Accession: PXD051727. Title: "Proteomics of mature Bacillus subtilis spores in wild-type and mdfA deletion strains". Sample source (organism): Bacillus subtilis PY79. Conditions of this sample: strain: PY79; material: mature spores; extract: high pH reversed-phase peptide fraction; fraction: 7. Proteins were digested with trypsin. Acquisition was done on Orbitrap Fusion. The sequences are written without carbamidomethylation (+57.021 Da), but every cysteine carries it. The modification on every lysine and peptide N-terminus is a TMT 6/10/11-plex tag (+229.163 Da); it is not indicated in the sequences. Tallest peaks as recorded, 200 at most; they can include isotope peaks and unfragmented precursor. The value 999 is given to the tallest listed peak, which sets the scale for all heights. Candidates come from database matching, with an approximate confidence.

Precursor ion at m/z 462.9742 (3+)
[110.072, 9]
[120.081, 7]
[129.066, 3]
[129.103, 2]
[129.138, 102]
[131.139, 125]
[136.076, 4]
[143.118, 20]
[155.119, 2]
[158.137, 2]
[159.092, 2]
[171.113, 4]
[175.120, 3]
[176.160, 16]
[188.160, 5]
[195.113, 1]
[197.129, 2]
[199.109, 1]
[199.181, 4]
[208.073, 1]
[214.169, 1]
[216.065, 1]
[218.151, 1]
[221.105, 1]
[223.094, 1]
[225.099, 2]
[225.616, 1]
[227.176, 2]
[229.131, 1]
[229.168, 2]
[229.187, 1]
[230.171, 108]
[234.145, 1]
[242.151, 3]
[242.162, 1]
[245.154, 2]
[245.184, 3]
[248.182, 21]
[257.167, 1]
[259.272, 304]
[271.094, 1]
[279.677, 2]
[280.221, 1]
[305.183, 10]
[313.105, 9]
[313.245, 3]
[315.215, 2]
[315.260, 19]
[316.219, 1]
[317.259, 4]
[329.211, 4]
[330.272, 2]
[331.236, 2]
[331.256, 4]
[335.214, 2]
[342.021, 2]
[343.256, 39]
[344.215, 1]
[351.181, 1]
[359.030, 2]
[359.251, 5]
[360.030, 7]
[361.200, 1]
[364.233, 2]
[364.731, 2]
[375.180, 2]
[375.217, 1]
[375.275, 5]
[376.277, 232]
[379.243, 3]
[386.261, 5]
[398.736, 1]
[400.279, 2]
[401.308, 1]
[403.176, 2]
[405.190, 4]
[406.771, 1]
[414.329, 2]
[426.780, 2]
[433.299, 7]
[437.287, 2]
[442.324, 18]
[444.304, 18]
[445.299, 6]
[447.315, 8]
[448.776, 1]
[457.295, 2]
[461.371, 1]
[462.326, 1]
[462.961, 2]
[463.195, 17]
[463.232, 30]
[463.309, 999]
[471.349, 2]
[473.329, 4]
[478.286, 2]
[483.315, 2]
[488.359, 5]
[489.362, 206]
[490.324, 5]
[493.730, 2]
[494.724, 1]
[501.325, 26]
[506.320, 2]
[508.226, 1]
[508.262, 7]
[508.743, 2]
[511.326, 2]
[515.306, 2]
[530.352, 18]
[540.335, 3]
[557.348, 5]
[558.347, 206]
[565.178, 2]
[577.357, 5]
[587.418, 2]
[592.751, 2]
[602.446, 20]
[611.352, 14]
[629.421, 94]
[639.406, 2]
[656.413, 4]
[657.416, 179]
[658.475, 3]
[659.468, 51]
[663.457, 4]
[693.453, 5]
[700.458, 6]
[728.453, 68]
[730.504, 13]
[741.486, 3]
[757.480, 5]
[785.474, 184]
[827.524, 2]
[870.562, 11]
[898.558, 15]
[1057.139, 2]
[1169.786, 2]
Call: LTGGVAGLLK 99%
Modified residues: only the fixed ones
Mass error: -0.3 ppm
Bonds covered: 9 of 9
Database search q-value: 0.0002
Protein: Dihydrolipoyl dehydrogenase (pdhD, P21880)
Organism: Bacillus subtilis
Observed mass: 1385.901 Da
Residues the ladder does not order: none
Assignments:
ion	m/z
int(AG)	129.066
reporter	129.138
reporter	131.139
int(VA-CO)	143.118
int(VA)	171.113
int(LL-CO)	199.181
int(LL)	227.176
whole tag	230.171
int(AGL)	242.151
y2 2+	245.184
a1	315.260
b1	343.256
y1-NH3	359.251
y1	376.277
b2	444.304
y2-H2O	471.349
a3	473.329
b3-H2O	483.315
y2	489.362
b3	501.325
a4	530.352
b4-H2O	540.335
b4	558.347
y3	602.446
a5	629.421
b5-H2O	639.406
b5	657.416
y4	659.468
a6	700.458
b6	728.453
y5	730.504
a7	757.480
b7	785.474
a8	870.562
b8	898.558